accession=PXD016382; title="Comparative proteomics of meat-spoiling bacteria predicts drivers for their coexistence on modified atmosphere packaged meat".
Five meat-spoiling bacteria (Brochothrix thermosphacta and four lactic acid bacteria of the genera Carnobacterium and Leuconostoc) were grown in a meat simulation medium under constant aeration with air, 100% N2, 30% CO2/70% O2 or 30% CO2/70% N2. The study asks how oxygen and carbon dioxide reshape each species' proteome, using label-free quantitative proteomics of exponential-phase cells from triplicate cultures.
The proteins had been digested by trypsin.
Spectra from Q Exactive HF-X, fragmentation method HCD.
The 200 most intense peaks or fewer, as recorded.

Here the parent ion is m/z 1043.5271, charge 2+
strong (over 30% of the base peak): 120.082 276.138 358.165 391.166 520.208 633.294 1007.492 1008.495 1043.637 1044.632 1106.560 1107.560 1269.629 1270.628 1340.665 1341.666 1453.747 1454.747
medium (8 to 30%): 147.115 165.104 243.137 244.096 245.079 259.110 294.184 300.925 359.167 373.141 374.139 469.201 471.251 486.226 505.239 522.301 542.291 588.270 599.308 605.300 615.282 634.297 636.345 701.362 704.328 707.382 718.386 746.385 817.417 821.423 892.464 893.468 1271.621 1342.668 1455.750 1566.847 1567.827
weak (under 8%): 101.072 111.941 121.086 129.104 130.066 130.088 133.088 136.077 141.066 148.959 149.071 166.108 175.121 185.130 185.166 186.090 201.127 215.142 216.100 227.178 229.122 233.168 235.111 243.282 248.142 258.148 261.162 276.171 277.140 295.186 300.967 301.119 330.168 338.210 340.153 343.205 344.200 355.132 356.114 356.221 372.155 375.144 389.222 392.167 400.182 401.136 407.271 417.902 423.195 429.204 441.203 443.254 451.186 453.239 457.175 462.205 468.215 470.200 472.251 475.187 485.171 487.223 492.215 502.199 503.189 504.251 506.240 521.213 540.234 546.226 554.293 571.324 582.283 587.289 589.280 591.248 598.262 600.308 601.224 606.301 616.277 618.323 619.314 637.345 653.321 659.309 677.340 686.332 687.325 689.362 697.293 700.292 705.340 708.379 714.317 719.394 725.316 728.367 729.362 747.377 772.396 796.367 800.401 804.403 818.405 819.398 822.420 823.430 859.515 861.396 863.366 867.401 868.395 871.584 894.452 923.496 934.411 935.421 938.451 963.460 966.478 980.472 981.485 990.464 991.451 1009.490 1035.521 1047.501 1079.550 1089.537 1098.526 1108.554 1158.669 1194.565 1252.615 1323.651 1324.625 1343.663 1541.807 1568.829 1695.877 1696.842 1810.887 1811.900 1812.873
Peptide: FQDELIAYVDANANDLFK [99%]
Modified residues: none
Formula: C95H140N22O31
Calculated monoisotopic mass: 2085.0055 Da
Bonds covered: 16 of 17
Neutral mass: 2085.040 Da
Stretches of unproven order: F1-Q2
Peak annotations:
y(1) 147.115
y(2) 294.184
y(3) 407.271
y(4) 522.301
y(5) 636.345
y(6) 707.382
y(7) 821.423
y(8) 892.464
y(9) 1007.492
y(9)^2 504.251
y(10) 1106.560
y(11) 1269.629
y(12) 1340.665
y(13) 1453.747
y(14) 1566.847
y(15) 1695.877
y(16) 1810.887
b(2) 276.138
b(3) 391.166
b(4) 520.208
b(5) 633.294
b(6) 746.385
b(7) 817.417
b(8) 980.472
b(9) 1079.550
y(1)-H2O 129.104
y(1)-NH3 130.088
y(5)-H2O 618.323
y(5)-NH3 619.314
y(6)-H2O 689.362
y(7)-NH3 804.403
y(9)-NH3 990.464
y(10)-NH3 1089.537
y(11)-NH3 1252.615
y(12)-NH3 1323.651
b(2)-NH3 259.110
b(3)-NH3 374.139
b(4)-H2O 502.199
b(4)-NH3 503.189
b(5)-H2O 615.282
b(5)-NH3 616.277
b(6)-H2O 728.367
b(7)-NH3 800.401
b(8)-NH3 963.460
a(2) 248.142
a(4) 492.215
a(5) 605.300
a(6) 718.386
int. IA 185.130
int. AN 186.090
int. DL-CO 201.127
int. EL-CO 215.142
int. QD-CO 216.100
int. LI 227.178
int. DL 229.122
int. LF-CO 233.168
int. AY 235.111
int. EL 243.137
int. QD 244.096
int. DE 245.079
int. LF 261.162
int. DAN 301.119
int. ELI-H2O 338.210
int. DEL-H2O 340.153
int. QDE-H2O 355.132
int. ELI 356.221
int. DEL 358.165
int. DANA 372.155
int. QDE 373.141
int. DELI 471.251
int. QDEL 486.226
imm(Q) 101.072
imm(F) 120.082
imm(Y) 136.077
imm(F) isotope 121.086
b(2) isotope 277.140
y(2) isotope 295.186
int. DEL isotope 359.167
b(3)-NH3 isotope 375.144
b(3) isotope 392.167
int. DELI isotope 472.251
b(4) isotope 521.213
a(5) isotope 606.301
b(5) isotope 634.297
y(5) isotope 637.345
y(6) isotope 708.379
a(6) isotope 719.394
y(7) isotope 822.420
y(7) 2nd isotope 823.430
y(8) isotope 893.468
y(9) isotope 1008.495
y(9) 2nd isotope 1009.490
y(10) isotope 1107.560
y(10) 2nd isotope 1108.554
y(11) isotope 1270.628
y(11) 2nd isotope 1271.621
y(12) isotope 1341.666
y(12) 2nd isotope 1342.668
y(12) 3rd isotope 1343.663
y(13) isotope 1454.747
y(13) 2nd isotope 1455.750
y(16) isotope 1811.900